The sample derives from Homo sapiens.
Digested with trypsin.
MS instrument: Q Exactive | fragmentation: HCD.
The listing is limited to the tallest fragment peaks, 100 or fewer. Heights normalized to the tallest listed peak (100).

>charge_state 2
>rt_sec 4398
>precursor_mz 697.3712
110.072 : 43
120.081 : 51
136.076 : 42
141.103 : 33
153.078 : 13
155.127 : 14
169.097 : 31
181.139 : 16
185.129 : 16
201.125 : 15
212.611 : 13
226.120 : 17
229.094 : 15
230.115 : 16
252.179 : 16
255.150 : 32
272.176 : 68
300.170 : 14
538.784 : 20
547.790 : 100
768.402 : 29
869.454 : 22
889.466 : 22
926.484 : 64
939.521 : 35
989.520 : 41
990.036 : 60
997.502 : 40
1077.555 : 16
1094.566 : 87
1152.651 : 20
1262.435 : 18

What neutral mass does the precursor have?
1392.728 Da, calculated as (m/z − 1.00728) × 2.

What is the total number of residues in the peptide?
Peptide length = 13 residues.

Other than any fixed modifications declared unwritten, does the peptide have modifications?
Yes, it has a heavy SILAC label on R13.

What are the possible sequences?
WLPAGTGPQAFSR[Label:13C(6)]
Est. probability: 99%
Alternative assignments: none

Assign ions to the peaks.
120.08 is immonium F | 141.10 is internal PA-CO | 169.10 is internal PA | 181.14 is y1 | 226.12 is internal PQ | 230.12 is internal AGT | 272.18 is a2 | 300.17 is b2 | 538.78 is y11-H2O^2 | 547.79 is y11^2 | 768.40 is y7 | 869.45 is y8 | 926.48 is y9 | 997.50 is y10 | 1077.56 is y11-NH3 | 1094.57 is y11

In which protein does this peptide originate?
Vasodilator-stimulated phosphoprotein (VASP, P50552), residues 23 to 35.

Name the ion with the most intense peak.
m/z 547.790 is due to y11^2, that is, the last 11 residues (PAGTGPQAFSR), charge 2+.

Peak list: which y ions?
y1, y7, y8, y9, y10 and y11.

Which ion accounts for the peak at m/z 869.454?
It is y8 at m/z 869.454: the last 8 residues (TGPQAFSR), charge 1+.